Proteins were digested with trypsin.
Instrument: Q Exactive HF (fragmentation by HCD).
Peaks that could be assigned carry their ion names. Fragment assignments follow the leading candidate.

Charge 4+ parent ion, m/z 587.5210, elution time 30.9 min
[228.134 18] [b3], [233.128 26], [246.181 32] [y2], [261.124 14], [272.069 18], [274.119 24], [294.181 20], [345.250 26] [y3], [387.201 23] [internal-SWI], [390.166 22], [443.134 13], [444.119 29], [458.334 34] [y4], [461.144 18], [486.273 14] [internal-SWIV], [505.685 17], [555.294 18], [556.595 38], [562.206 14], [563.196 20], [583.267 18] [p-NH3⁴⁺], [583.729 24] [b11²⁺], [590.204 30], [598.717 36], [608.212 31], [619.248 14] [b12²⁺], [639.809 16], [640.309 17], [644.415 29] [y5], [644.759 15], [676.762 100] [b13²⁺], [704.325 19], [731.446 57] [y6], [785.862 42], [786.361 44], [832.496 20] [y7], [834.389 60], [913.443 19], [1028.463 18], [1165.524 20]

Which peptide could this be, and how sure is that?
  GVAASHDHEDM(+15.99)ADYTSWIVVK (99%)